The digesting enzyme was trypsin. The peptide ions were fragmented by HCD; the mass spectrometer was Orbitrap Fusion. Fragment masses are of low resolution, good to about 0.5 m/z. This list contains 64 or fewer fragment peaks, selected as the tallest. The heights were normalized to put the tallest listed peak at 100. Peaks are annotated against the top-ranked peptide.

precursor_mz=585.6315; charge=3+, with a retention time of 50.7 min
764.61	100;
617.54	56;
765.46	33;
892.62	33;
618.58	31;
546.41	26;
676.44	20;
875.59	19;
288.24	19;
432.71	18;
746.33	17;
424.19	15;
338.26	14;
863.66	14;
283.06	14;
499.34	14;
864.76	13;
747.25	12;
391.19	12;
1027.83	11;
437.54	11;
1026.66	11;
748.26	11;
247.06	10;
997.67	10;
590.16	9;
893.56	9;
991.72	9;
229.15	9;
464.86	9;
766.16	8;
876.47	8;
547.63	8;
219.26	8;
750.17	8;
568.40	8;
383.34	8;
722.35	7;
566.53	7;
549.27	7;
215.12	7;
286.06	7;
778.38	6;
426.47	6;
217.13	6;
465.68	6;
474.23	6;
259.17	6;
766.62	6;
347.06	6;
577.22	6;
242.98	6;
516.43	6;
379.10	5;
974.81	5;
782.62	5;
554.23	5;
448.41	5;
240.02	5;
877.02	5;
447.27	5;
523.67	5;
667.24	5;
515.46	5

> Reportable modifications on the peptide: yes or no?
None.

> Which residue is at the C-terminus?
Arginine, R.

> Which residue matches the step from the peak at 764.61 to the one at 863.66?
Observed difference: 99.05. Matching residue: valine (V). Residue mass: 99.07.

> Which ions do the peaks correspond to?
288.24 = y2 +LR, 546.41 = y4 +EE, 617.54 = y5 +A, 764.61 = y6 +F, 863.66 = y7 +V, 432.71 = y7++, 750.17 = y13++, 892.62 = b8, 448.41 = b4-NH3, 676.44 = b6-NH3, 875.59 = b8-NH3, 991.72 = y8 or b9, 765.46 = y6 M+1, 876.47 = b8-NH3 M+1, 893.56 = b8 M+1

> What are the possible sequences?
QQAHLDAQVFAEELR
Certainty: 99%

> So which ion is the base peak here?
m/z 764.61 represents y6, namely the last 6 residues (FAEELR), charge 1+.

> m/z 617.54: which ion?
The m/z 617.54 peak is y5, meaning the last 5 residues (AEELR), charge 1+.

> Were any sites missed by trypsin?
None.